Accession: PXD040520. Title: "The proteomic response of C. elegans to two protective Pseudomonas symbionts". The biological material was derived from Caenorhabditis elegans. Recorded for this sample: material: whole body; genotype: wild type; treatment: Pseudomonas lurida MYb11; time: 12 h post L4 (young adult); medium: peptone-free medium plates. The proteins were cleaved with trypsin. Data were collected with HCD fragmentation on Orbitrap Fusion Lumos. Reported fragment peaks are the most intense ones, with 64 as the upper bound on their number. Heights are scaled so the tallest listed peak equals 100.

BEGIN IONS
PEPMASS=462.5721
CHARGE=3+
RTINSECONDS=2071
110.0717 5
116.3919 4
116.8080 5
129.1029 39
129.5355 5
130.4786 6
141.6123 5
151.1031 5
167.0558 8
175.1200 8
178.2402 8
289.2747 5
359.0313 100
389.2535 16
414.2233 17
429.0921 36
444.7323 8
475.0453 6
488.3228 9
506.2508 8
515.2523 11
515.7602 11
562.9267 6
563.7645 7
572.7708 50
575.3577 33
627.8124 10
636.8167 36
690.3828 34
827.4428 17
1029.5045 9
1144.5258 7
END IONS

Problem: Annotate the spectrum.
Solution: 110.0717 -> imm. H | 175.1200 -> y1+ | 389.2535 -> y3+ | 414.2233 -> y7++ | 488.3228 -> y4+ | 506.2508 -> y9-H2O++ | 515.2523 -> y9++ | 563.7645 -> y10-H2O++ | 572.7708 -> y10++ | 575.3577 -> y5+ | 627.8124 -> y11-H2O++ | 636.8167 -> y11++ | 690.3828 -> y6+ | 827.4428 -> y7+ | 1029.5045 -> y9+ | 1144.5258 -> y10+

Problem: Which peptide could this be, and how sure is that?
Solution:
1. IKDSDHDSVITR (prob. 99%)

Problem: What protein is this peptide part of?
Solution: Fatty acid-binding protein homolog 5 (lbp-5, O01814), residues 100 to 111.

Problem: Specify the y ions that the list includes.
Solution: y1, y3, y4, y5, y6, y7, y9, y10 and y11.

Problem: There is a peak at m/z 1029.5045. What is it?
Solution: You are looking at y9+ at m/z 1029.5045, which corresponds to the last 9 residues (SDHDSVITR), charge 1+.

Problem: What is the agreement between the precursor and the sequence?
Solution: The calculated m/z equals 462.5722; accordingly, the error equals -0.1 ppm.